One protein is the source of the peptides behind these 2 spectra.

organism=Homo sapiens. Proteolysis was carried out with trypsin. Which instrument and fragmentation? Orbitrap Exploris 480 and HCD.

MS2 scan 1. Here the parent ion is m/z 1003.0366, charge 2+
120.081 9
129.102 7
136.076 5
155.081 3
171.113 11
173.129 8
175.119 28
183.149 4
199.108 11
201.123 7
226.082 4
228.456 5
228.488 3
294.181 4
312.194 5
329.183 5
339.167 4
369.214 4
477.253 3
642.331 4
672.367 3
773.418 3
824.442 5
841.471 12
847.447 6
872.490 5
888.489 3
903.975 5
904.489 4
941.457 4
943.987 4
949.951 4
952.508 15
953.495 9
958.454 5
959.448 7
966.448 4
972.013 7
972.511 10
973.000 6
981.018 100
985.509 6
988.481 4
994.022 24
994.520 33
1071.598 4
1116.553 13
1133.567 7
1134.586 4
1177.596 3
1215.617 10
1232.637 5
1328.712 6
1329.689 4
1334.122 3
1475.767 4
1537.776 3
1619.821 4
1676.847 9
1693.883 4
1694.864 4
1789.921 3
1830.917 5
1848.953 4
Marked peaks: y1 (175.12), y6 (841.47), y8 (1133.57), y9 (1232.64), y14 (1693.88), y14^2+ (847.45), y15^2+ (903.98), y16^2+ (952.51), b2 (199.11), b3 (312.19), b4 (369.21), b8 (773.42), b9 (872.49), b16 (1830.92), y3-NH3 (477.25), y6-NH3 (824.44), y7-NH3 (953.50), y8-NH3 (1116.55), y9-NH3 (1215.62), y10-NH3 (1328.71), y11-NH3 (1475.77), y13-NH3 (1619.82), y14-NH3 (1676.85), y15-NH3 (1789.92), y16-NH3^2+ (943.99), b3-H2O (294.18), b7-H2O (642.33), a2 (171.11), prec-H2O^2+ (994.02), prec-NH3^2+ (994.52), imm F (120.08), imm Y (136.08)
Best hit: TPLGGSFLVYESFLYRR
Certainty: 90%

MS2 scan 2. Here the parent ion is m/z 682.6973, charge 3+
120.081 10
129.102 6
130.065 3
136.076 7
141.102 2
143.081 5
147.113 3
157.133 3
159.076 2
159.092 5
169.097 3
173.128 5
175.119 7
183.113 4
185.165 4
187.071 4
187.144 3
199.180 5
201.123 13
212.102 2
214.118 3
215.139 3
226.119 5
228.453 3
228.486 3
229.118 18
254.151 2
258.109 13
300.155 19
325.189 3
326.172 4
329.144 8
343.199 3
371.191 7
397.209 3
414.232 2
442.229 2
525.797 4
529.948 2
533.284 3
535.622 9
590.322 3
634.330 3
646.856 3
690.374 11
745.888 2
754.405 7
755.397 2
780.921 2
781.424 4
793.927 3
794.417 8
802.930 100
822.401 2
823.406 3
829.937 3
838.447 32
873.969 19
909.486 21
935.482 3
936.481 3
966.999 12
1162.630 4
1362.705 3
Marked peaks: y1 (175.12), y5 (533.28), y6 (634.33), y9^2+ (525.80), y10^2+ (590.32), y11^2+ (646.86), y12^2+ (690.37), y13^2+ (754.41), y14^2+ (802.93), y15^2+ (838.45), y16^2+ (873.97), y17^2+ (909.49), y18^2+ (967.00), b2 (229.12), b3 (300.16), b4 (371.19), b5 (442.23), b18^2+ (936.48), y12-NH3 (1362.71), y13-NH3^2+ (745.89), y14-H2O^2+ (793.93), y14-NH3^2+ (794.42), y15-NH3^2+ (829.94), a2 (201.12), a4 (343.20), a5 (414.23), internal AP-CO (141.10), internal AA (143.08), internal DA-CO (159.08), internal AP (169.10), internal DA (187.07), internal AAA (214.12), internal PQ (226.12), internal DAA (258.11), internal DAAA (329.14), imm F (120.08)
Best hit: LDAAAPQSLEFLRTPFGGR
Certainty: 99%

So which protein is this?
FLYWCH-type zinc finger-containing protein 1 (FLYWCH1, Q4VC44).

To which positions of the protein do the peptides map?
LDAAAPQSLEFLRTPFGGR (106-124), TPLGGSFLVYESFLYRR (424-440).

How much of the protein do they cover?
The peptides include 36 of the 716 residues of the protein (5%).